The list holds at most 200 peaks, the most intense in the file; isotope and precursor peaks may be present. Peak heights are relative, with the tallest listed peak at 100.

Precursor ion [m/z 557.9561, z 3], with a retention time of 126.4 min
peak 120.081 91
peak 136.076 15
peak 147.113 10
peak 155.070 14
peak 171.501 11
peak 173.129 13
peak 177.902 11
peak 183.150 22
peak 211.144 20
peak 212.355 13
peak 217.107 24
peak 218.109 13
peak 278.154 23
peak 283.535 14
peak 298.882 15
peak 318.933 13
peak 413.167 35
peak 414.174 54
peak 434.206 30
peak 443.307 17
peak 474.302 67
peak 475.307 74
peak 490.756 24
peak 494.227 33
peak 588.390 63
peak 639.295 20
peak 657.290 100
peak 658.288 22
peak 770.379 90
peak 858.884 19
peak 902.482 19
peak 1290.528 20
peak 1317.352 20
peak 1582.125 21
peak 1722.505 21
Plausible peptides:
1. AC(+57.02)SILFPLIYSEMK (prob. 0.90)
Modified residues: carbamidomethylation on C2; Matched intensity: 49%; Organism: Mus musculus; Neutral mass: 1670.846 Da
Identified fragments: 147.113: y(1) | 278.154: y(2) | 494.227: y(4) | 657.290: y(5) | 770.379: y(6) | 490.756: y(8) 2+ | 902.482: b(8) | 414.174: b(4)-H2O | 183.150: internal-PL-CO | 211.144: internal-PL | 120.081: F immonium | 136.076: Y immonium | 658.288: y(5) isotope

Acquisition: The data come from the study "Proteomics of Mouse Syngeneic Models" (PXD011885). The biological source of the sample is Mus musculus. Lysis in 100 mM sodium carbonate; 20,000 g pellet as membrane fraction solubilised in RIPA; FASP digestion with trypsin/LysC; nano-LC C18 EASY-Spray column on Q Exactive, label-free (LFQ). Experimental condition: strain: 4T1; tumor type: breast cancer; extract: membrane-enriched fraction. The sample was digested using trypsin. Fragmentation by HCD; spectra measured on Q Exactive.